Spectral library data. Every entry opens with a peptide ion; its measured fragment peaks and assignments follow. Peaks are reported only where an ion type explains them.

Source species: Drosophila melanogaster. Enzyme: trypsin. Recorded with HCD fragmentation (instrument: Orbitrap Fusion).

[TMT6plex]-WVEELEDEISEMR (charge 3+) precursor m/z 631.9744
158.0919 : 9% [y1-NH3]
175.1189 : 24% [y1]
230.1696 : 88% [whole tag]
306.1585 : 23% [y2]
416.2480 : 20% [b1]
515.3168 : 24% [b2]
522.2328 : 48% [y4]
635.3168 : 25% [y5]
644.3587 : 62% [b3]
745.4059 : 12% [a4]
764.3588 : 12% [y6]
773.4017 : 100% [b4]
879.3848 : 40% [y7]
886.4854 : 9% [b5]
1008.4249 : 12% [y8]
1130.5530 : 9% [b7]
Confidence in the match: near certain, 99%

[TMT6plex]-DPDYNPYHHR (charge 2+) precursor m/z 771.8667
136.0756 : 4% [Imm-Y]
158.0921 : 5% [y1-NH3]
175.1187 : 44% [y1]
213.0864 : 6% [internal-PD]
230.1697 : 48% [whole tag]
247.1296 : 4% [internal-HH-CO]
275.1245 : 12% [internal-HH]
295.1505 : 15% [y2-NH3]
312.1770 : 15% [y2]
345.1962 : 100% [b1]
398.1813 : 8% [internal-PYH]
432.2090 : 13% [y3-NH3]
449.2357 : 10% [y3]
490.1924 : 8% [internal-PDYN]
535.2396 : 4% [internal-PYHH]
557.2755 : 51% [b3]
692.3211 : 12% [y5-NH3]
709.3513 : 27% [y5]
720.3388 : 13% [b4]
763.3553 : 8% [prec-NH3++]
806.3831 : 7% [a5]
823.3942 : 9% [y6]
834.3817 : 45% [b5]
931.4335 : 10% [b6]
969.4307 : 8% [y7-NH3]
986.4569 : 63% [y7]
1066.5027 : 11% [a7]
1084.4575 : 3% [y8-NH3]
1094.4963 : 19% [b7]
1101.4833 : 4% [y8]
1181.5096 : 13% [y9-NH3]
1198.5355 : 98% [y9]
1203.5601 : 7% [a8]
1231.5570 : 6% [b8]
Confidence in the match: near certain, 99%

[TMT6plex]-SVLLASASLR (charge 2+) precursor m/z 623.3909
158.0924 : 16% [y1-NH3]
175.1190 : 47% [y1]
230.1701 : 100% [whole tag]
289.2070 : 17% [a1]
317.2019 : 50% [b1]
388.2754 : 22% [a2]
416.2704 : 56% [b2]
446.2719 : 6% [y4]
501.3594 : 8% [a3]
529.3544 : 65% [b3]
604.3412 : 24% [y6]
614.3845 : 8% [prec-H2O++]
642.4384 : 33% [b4]
717.4253 : 24% [y7]
782.4976 : 10% [b6-H2O]
800.5079 : 19% [b6]
830.5093 : 24% [y8]
831.5124 : 25% [y8 13C]
929.5781 : 17% [y9]
Confidence in the match: near certain, 99%

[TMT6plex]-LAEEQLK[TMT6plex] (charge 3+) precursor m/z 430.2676
230.1699 : 34% [whole tag]
359.2486 : 2% [y1-NH3]
376.2751 : 100% [y1]
386.2958 : 15% [a2]
414.2907 : 57% [b2]
489.3592 : 36% [y2]
515.3384 : 18% [a3]
543.3333 : 62% [b3]
600.3912 : 13% [y3-NH3]
617.4177 : 3% [y3]
644.3810 : 11% [a4]
654.3639 : 2% [b4-H2O]
672.3757 : 23% [b4]
772.4397 : 5% [a5]
800.4345 : 6% [b5]
Confidence in the match: very likely, 90%